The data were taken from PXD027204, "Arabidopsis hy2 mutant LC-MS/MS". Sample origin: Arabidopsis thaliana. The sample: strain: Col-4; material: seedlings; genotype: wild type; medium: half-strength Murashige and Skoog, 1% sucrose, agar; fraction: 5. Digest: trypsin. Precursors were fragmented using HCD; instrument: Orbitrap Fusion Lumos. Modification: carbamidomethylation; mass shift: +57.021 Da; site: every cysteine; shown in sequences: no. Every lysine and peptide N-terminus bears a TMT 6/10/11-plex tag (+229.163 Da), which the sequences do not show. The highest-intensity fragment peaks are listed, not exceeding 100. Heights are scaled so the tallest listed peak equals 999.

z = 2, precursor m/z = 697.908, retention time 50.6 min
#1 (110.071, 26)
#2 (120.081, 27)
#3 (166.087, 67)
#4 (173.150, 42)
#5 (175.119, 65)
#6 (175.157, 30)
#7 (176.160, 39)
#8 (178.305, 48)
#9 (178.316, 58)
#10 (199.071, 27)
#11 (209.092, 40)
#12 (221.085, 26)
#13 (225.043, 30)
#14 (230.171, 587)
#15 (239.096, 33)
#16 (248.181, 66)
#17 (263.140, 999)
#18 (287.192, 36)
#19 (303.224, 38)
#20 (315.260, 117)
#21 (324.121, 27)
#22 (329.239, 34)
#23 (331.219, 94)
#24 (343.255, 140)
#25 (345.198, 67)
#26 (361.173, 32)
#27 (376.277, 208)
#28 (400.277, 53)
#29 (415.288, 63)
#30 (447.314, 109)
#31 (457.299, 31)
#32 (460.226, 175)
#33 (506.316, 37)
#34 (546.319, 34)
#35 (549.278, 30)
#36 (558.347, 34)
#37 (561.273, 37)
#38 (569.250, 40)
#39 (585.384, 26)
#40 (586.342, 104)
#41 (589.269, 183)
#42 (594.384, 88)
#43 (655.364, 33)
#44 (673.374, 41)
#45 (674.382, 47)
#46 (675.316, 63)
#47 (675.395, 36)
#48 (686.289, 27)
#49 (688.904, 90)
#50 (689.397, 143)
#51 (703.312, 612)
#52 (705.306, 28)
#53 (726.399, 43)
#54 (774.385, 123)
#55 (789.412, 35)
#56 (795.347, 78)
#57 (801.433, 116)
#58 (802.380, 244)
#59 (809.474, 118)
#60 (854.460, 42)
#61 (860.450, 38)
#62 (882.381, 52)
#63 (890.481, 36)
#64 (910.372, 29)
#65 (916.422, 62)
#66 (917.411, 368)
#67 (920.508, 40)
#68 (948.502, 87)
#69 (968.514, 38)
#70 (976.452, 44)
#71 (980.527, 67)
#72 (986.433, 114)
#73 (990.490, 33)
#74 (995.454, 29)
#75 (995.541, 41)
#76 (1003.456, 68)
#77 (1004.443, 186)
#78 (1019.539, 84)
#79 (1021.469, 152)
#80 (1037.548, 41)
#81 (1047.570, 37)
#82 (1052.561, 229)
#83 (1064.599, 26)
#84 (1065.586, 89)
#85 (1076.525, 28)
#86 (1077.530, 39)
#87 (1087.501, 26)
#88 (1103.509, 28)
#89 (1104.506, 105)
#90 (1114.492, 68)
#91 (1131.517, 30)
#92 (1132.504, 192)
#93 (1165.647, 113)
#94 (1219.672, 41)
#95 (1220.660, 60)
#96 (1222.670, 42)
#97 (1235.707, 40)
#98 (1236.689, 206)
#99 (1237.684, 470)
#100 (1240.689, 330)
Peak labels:
mz,ion
376.277,y1 +K
447.314,y2 +A
594.384,y3 +F
809.474,y5 +SQ
995.541,y7 +GE
1052.561,y8 +G
343.255,b1 +L
400.277,b2 +G
457.299,b3 +G
586.342,b4 +E
673.374,b5 +S
801.433,b6 +Q
948.502,b7 +F
1019.539,b8 +A
920.508,y6-H2O
655.364,b5-H2O
315.260,a1
558.347,a4
688.904,precursor-H2O 2+
689.397,precursor-NH3 2+
120.081,imm F
230.171,tag ion
Shortlist:
* LGGESQFAK 0.99
Chemical formula: C57[13C]8H105N13[15N]2O18; Calculated monoisotopic mass: 1393.7971 Da; Matched intensity: 26%; Backbone bonds with an ion: 8 of 8; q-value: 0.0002; Observed mass: 1393.801 Da